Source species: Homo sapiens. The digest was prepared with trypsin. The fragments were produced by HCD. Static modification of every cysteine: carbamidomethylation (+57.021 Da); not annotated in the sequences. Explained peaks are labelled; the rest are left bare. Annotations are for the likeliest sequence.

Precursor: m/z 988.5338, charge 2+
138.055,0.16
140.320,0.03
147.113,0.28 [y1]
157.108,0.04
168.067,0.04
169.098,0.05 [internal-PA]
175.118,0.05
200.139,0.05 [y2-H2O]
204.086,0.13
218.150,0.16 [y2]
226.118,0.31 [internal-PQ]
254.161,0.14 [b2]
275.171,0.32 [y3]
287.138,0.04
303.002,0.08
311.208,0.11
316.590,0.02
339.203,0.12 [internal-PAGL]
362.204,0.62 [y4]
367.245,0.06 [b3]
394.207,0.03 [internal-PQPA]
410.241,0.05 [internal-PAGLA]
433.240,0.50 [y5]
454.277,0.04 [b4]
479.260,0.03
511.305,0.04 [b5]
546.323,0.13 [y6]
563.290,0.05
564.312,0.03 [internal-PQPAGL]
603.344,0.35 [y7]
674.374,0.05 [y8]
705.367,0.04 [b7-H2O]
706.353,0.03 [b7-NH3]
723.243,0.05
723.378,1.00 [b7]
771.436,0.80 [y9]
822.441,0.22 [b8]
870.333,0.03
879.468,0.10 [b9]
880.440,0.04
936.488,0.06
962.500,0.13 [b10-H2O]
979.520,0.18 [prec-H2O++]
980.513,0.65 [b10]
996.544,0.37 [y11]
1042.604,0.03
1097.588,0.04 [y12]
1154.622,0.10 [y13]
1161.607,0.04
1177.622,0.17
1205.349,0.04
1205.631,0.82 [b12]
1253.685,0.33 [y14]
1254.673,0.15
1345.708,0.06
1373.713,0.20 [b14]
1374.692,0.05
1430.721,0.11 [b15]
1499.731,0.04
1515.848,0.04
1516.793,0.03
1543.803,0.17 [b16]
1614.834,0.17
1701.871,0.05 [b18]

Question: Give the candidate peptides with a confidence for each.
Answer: RPLSGPDVGTPQPAGLASGAK (prob. 99%)

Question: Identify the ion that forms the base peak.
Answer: The identity of the m/z 723.378 peak is b7: the first 7 residues (RPLSGPD), charge 1+.

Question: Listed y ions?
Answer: y1, y2, y3, y4, y5, y6, y7, y8, y9, y11, y12, y13 and y14.

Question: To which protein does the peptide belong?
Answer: Serine/threonine-protein kinase PAK 4 (PAK4, O96013), residues 178 to 198.